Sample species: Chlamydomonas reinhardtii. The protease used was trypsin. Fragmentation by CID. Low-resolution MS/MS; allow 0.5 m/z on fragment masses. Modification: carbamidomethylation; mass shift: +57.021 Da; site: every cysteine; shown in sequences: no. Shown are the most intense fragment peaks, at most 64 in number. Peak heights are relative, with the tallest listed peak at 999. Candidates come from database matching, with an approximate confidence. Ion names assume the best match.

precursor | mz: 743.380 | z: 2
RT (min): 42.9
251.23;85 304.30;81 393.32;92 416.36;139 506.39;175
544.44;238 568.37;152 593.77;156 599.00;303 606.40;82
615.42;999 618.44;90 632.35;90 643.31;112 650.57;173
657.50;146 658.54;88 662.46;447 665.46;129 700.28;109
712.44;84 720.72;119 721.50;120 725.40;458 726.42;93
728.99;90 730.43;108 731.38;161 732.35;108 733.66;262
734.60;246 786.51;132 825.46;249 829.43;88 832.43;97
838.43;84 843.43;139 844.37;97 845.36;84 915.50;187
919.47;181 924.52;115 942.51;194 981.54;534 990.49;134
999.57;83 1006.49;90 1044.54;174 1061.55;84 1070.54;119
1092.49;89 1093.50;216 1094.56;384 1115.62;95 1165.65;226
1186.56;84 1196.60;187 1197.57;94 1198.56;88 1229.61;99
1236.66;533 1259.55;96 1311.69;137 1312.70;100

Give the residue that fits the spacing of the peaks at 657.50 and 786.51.
Taking the difference yields 129.01, in agreement with glutamate (E), residue mass 129.04.

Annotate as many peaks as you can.
y3 +QLR at 416.36, y4 +Q at 544.44, y5 +L at 657.50, y6 +E at 786.51, y7 +E at 915.50, y8 +E at 1044.54, y9 +A at 1115.62, y10 +A at 1186.56, b7 at 700.28, b8 +E at 829.43, b9 +L at 942.51, b10 +Q at 1070.54, b12 +QL at 1311.69, b9-H2O at 924.52, b12 M+1 at 1312.70

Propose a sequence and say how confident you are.
VAEAAEEELQQLR, 99%

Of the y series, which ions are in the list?
y3, y4, y5, y6, y7, y8, y9 and y10.